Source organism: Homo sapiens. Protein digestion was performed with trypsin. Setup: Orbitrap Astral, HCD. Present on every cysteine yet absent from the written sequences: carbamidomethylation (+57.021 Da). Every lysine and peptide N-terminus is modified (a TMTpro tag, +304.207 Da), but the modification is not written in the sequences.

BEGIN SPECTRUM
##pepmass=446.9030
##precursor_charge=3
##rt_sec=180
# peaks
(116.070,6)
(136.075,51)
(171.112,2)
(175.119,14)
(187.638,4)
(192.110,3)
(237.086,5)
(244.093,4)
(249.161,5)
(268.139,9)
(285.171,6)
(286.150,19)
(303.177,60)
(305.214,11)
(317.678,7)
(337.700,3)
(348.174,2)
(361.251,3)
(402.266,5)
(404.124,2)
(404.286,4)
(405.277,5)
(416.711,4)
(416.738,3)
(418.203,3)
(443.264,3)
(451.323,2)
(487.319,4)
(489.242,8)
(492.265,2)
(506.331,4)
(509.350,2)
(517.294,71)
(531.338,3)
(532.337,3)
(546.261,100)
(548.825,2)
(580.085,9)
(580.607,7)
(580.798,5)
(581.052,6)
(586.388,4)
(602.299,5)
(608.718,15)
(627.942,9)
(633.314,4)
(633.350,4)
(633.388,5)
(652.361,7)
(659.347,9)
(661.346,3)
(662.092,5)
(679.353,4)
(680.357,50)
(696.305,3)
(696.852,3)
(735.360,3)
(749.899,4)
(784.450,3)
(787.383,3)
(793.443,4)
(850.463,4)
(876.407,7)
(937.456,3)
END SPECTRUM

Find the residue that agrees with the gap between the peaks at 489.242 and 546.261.
Spacing 57.019 -> glycine (G), residue mass 57.021.

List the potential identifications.
PDYLGADQR
Match confidence: 0.99

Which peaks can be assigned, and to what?
immonium Y (136.075), internal LG (171.112), y1 (175.119), internal DQ (244.093), y2-NH3 (286.150), y2 (303.177), cleaved tag (305.214), b1 (402.266), y3 (418.203), y4 (489.242), b2 (517.294), y5 (546.261), a3 (652.361), y6 (659.347), b3 (680.357), b4 (793.443), b5 (850.463)

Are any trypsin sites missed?
Missed sites: 0.